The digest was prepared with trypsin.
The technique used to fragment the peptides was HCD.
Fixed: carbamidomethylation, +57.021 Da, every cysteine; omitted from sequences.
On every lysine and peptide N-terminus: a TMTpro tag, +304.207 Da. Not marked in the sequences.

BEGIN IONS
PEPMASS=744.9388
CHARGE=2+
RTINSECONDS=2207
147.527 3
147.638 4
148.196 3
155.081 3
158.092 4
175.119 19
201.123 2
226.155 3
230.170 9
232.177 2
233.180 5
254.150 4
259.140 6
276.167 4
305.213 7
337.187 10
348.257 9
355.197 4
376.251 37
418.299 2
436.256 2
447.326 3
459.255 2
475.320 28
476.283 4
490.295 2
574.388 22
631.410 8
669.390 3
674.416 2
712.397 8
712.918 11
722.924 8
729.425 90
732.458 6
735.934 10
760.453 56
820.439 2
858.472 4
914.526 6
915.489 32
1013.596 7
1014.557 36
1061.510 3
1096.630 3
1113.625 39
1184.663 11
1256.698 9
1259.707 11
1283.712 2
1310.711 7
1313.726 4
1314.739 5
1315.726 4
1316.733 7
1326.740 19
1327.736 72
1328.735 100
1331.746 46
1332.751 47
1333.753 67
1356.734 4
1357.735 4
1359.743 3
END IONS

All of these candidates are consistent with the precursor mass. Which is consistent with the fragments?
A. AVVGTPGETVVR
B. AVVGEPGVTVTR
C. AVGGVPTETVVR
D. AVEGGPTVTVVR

The answer is B, AVVGEPGVTVTR. How many b and y ions does each candidate match? 11 for A, 15 for B, 6 for C and 7 for D.

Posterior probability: 99%
Marked peaks:
ion	m/z
y7	729.425
b5	760.453
y11	1113.625
b1	376.251
y10	1014.557
y9	915.489
b2	475.320
b3	574.388
y1	175.119
precursor-H2O 2+	735.934
a1	348.257
b4	631.410
y7-NH3	712.397
cleaved tag	305.213
b8	1013.596
y2-NH3	259.140
b7	914.526
a5	732.458
int PGVT	355.197
int PGV	254.150
y2	276.167
y4	476.283
y8	858.472
y1-NH3	158.092
a2	447.326
b9-H2O	1096.630
int PG	155.081
int VT	201.123
y4-NH3	459.255